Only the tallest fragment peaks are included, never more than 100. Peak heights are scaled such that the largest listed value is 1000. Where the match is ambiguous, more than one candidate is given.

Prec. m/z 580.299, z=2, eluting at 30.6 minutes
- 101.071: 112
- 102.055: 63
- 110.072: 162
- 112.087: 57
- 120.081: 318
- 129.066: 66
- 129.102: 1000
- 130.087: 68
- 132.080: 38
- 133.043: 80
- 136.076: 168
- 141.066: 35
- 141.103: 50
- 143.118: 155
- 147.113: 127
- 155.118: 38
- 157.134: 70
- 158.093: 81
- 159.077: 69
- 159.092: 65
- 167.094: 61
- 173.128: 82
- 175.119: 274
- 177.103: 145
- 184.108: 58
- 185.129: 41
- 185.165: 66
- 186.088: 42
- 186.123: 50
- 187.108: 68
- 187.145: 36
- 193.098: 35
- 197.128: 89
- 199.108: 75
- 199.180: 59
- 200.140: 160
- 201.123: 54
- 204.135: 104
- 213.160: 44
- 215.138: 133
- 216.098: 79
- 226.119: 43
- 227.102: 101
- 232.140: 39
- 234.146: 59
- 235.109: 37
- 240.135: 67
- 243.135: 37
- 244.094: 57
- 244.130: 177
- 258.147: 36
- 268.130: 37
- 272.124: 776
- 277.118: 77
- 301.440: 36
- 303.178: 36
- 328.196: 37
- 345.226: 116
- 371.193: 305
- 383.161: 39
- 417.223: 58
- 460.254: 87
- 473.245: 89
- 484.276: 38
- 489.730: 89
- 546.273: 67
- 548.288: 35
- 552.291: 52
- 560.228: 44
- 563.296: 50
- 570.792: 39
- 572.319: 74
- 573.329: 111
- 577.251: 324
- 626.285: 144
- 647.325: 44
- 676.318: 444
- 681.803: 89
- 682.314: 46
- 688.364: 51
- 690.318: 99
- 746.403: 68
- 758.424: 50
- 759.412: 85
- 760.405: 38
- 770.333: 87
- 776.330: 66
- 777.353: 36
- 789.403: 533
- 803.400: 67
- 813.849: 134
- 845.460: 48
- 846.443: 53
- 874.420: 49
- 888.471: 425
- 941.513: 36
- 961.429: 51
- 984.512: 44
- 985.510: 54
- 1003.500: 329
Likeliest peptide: [Carbamidomethyl]-VDVLVC[Carbamidomethyl]NAGR
Chance of being right: 80%
Peak annotations:
- int. AG-CO, 101.071
- immonium R-NH3, 112.087
- int. AG, 129.066
- a1, 129.102
- immonium C(cam), 133.043
- y1-NH3, 158.093
- y1, 175.119
- int. VL-CO, 185.165
- int. NA, 186.088
- int. VL, 213.160
- y2, 232.140
- a2, 244.130
- b2, 272.124
- y3, 303.178
- b3, 371.193
- y4, 417.223
- b4, 484.276
- y5-NH3, 560.228
- y5, 577.251
- y6, 676.318
- y7, 789.403
- y8, 888.471
- y9, 1003.500

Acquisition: The specimen is from Equus caballus. Sample details: material: embryo (conceptus). Cleaved with trypsin. Peptides were fragmented with HCD and the spectra were recorded on Q Exactive HF.